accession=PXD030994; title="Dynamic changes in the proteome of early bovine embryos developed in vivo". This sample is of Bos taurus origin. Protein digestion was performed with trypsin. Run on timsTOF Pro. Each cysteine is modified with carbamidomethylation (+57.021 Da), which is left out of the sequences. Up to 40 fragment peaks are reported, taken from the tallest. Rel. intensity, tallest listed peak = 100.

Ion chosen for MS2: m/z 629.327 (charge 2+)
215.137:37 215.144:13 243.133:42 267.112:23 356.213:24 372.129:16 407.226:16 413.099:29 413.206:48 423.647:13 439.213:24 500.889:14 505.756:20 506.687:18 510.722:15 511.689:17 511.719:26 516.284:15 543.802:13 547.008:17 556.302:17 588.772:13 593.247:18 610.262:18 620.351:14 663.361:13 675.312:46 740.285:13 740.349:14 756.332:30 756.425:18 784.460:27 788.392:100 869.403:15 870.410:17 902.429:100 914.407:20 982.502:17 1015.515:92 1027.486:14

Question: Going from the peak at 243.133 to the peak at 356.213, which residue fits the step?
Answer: A residue mass of 113.084, that of leucine or isoleucine (L/I), matches the observed gap of 113.080.

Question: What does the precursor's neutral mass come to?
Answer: The neutral mass is 1256.639 Da, from (m/z − 1.00728) × 2.

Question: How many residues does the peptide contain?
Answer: Its length is 10 residues.

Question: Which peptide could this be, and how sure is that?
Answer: ELLNLDFHEK
Confidence in the match: near certain, 99%

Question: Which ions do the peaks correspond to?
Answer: y5 (675.312), y6 +L (788.392), y7 +N (902.429), y8 +L (1015.515), b2 +EL (243.133), b3 +L (356.213), b8 (982.502), y9-NH3^2 (556.302), a2 (215.137)

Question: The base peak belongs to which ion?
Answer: Peak at m/z 902.429, assigned y7: the last 7 residues (NLDFHEK), charge 1+.

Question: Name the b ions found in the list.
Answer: b2, b3 and b8.

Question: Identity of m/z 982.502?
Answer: The peak at m/z 982.502 is the ion b8, which here means the first 8 residues (ELLNLDFH), charge 1+.